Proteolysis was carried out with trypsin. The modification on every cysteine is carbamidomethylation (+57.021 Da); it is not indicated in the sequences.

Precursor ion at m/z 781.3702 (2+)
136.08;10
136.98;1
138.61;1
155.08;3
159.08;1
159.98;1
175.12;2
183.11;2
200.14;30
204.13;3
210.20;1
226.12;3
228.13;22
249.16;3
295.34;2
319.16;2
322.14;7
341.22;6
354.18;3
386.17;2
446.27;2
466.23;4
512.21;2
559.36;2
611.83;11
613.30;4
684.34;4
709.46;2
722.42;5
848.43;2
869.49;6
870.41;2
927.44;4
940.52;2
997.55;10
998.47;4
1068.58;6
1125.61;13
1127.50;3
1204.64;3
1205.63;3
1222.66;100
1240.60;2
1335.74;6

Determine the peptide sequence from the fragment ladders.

Precursor: m/z 781.3702; charge: 2+; neutral mass: 1560.726 Da.

y series, reading in from the C-terminus, initial value water plus a proton (19.018):
y2 204.13: +185.11 = possibly G + K
y3 319.16: +115.03 = D
y4 466.23: +147.07 = F
y5 613.30: +147.07 = F
y6 684.34: +71.04 = A
y7 870.41: +186.07 = W
y8 927.44: +57.03 = G
y9 998.47: +71.03 = A
y10 1127.50: +129.03 = E
y11 1240.60: +113.10 = L/I
What remains between the final y ion and the whole peptide (MH+)? 321.13 = residues left unassigned

The b-ion series, read from the N-terminus, with a start of 1.007 (one proton):
b2 159.08: +158.07 = possibly A + S, or G + T
b3 322.14: +163.06 = Y

What the steps support is <158.07>YLEAGWAFFD<185.11>; they leave the rest open. Each L may be isoleucine.

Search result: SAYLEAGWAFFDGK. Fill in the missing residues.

SA accounts for the 158.07 gap (calc. 158.069).
GK accounts for the 185.11 gap (calc. 185.116).
Calculated mass 1560.725 Da; observed 1560.726 Da.

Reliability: almost certain, 99%
Annotated peaks:
136.08 → immonium Y
322.14 → b(3)
927.44 → y(8)
613.30 → y(5)
684.34 → y(6)
466.23 → y(4)
998.47 → y(9)
204.13 → y(2)
1127.50 → y(10)
319.16 → y(3)
1240.60 → y(11)
870.41 → y(7)
159.08 → b(2)